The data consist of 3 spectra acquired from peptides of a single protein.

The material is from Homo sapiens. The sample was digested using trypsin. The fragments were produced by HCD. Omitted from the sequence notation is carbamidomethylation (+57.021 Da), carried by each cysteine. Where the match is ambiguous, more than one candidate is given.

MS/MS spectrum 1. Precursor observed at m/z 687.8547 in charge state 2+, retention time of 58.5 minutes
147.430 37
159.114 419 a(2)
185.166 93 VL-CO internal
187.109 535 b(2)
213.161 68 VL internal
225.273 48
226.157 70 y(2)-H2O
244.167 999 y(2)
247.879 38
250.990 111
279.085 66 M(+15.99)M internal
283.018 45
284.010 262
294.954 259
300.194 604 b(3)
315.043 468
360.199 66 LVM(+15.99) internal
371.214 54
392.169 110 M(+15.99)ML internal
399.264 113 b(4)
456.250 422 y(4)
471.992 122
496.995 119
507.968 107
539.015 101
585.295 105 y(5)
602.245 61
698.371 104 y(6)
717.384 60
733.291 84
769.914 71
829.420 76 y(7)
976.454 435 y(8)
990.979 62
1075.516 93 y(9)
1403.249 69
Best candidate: SVLVM(+15.99)MLEPDPK (0.85) or SVLVMM(+15.99)LEPDPK (0.15)

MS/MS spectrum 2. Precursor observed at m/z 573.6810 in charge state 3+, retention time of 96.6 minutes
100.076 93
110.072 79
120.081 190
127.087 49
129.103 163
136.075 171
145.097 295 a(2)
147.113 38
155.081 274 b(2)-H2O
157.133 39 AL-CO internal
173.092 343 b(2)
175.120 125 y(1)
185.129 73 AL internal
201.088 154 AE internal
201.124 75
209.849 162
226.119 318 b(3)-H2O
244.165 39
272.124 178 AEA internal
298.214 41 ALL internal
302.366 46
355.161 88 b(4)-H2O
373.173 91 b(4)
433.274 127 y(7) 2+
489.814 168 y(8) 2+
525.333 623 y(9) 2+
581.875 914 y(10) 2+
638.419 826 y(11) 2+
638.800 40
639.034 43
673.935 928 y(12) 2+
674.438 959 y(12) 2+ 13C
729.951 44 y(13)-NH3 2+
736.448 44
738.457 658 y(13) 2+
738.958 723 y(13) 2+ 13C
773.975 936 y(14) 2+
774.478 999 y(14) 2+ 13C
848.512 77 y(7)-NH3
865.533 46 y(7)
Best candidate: ATAEALLALPVLRQPR (0.99)

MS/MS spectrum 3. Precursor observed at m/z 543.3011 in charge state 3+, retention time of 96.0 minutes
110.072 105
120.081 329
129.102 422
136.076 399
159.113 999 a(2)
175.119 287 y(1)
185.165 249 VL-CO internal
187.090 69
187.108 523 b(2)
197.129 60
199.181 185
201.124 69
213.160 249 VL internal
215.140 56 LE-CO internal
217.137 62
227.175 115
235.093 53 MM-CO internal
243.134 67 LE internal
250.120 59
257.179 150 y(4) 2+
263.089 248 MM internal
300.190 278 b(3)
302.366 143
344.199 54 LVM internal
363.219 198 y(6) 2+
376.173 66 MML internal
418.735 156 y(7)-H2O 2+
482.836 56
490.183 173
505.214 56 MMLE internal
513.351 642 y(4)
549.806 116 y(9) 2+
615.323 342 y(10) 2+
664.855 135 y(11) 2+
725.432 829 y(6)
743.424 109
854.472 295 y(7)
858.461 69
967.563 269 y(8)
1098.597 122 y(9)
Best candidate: SVLVMMLEPDPKLR (0.99)

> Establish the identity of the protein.
Membrane-associated tyrosine- and threonine-specific cdc2-inhibitory kinase (PKMYT1, Q99640).

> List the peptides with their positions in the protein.
SVLVMMLEPDPK (334-345), SVLVMMLEPDPKLR (334-347), ATAEALLALPVLRQPR (348-363).

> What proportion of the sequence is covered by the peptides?
A total of 30 of 499 residues (6%).